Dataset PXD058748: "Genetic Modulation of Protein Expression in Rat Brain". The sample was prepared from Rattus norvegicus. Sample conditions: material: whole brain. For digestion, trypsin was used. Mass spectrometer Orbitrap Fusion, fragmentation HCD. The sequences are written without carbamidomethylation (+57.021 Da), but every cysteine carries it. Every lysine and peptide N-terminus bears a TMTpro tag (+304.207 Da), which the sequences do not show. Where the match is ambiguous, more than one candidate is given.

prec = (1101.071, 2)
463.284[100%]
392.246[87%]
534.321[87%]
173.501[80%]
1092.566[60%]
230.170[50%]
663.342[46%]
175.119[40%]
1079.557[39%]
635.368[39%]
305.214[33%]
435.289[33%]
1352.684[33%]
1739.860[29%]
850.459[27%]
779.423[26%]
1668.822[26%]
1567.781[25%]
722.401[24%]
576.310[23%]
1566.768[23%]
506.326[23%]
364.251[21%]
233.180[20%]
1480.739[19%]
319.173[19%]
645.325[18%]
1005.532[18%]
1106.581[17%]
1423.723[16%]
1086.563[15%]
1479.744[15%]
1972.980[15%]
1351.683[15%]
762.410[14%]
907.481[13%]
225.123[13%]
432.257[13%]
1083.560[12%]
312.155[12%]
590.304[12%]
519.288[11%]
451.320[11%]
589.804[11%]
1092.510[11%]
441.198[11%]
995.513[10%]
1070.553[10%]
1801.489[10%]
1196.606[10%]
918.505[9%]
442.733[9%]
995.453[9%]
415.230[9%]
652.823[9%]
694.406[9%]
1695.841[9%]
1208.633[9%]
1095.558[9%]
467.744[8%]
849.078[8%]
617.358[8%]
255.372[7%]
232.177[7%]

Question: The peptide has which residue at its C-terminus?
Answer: R, that is, arginine.

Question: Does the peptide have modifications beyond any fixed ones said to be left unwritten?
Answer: No, there is none to report.

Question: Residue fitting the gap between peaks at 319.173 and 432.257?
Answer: Delta = 113.084; match: leucine or isoleucine (L/I) (residue mass 113.084).

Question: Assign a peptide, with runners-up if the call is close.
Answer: {"SAATSGAGSTTSGVVSGSLGSR": "99%"}

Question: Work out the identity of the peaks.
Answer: y1 +R 175.119 | y3 +GS 319.173 | y4 +L 432.257 | y5 +S 519.288 | y6 +G 576.310 | y7 +S 663.342 | y8 +V 762.410 | y10 +GV 918.505 | y11 +S 1005.532 | y12 +T 1106.581 | y15 +GST 1351.683 | y17 +GA 1479.744 | y18 +S 1566.768 | b1 +S 392.246 | b2 +A 463.284 | b3 +A 534.321 | b4 +T 635.368 | b5 +S 722.401 | b6 +G 779.423 | b7 +A 850.459 | b8 +G 907.481 | b10 +ST 1095.558 | b11 +T 1196.606 | y4-NH3 415.230 | y7-H2O 645.325 | b4-H2O 617.358 | a1 364.251 | a2 435.289 | a3 506.326 | a5 694.406 | prec-NH3 2+ 1092.566 | cleaved tag 305.214 | y17 iso1 1480.739 | y18 iso1 1567.781

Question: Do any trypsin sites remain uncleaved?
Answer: None present.

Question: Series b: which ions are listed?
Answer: b1, b2, b3, b4, b5, b6, b7, b8, b10 and b11.

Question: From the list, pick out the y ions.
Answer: y1, y3, y4, y5, y6, y7, y8, y10, y11, y12, y15, y17 and y18.